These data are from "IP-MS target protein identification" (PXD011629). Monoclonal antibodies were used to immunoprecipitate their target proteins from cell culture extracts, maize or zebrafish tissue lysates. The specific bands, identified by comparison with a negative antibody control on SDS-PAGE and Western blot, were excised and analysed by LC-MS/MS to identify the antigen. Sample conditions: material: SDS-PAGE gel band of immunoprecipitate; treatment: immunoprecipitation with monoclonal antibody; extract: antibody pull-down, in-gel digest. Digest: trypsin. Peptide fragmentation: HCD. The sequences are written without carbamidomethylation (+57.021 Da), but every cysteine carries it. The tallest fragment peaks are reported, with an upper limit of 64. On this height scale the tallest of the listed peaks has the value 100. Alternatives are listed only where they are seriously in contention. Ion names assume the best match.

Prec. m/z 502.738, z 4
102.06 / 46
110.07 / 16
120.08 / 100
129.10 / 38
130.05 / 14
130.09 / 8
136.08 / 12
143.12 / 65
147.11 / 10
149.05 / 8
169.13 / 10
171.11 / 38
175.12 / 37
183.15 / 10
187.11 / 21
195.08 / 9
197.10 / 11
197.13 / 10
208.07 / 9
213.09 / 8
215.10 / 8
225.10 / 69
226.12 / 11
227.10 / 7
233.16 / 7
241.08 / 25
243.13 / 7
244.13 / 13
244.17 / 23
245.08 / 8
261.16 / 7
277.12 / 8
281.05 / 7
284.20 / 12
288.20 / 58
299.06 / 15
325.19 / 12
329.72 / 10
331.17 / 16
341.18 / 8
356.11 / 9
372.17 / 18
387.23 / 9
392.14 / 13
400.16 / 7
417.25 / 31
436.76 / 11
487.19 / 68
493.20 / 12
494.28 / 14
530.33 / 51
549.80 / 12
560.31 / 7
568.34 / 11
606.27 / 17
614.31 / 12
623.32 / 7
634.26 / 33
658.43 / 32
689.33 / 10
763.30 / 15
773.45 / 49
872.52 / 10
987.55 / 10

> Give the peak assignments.
y_1 175.12; y_2 288.20; y_3 417.25; y_4 530.33; y_5 658.43; y_5++ 329.72; y_6 773.45; y_6++ 387.23; y_7 872.52; y_7++ 436.76; y_8 987.55; y_8++ 494.28; y_10++ 623.32; b_2 225.10; b_3 372.17; b_4 487.19; b_5 634.26; b_6 763.30; y_9-H2O++ 549.80; y_10-H2O++ 614.31; a_2 197.10; a_5 606.27; int(DV-CO) 187.11; int(DV) 215.10; int(LE) 243.13; int(DK) 244.13; int(ED) 245.08; int(FE) 277.12; int(DFE) 392.14; int(HFD) 400.16; immonium E 102.06; immonium H 110.07; immonium F 120.08

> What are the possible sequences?
SHFDFEEEDVDKLEIR
Estimated confidence: 99%

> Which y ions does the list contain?
y1, y2, y3, y4, y5, y6, y7, y8 and y10.

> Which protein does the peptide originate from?
Ras GTPase-activating protein 3 (RASA3, Q14644, Homo sapiens), residues 212 to 227.

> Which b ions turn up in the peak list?
b2, b3, b4, b5 and b6.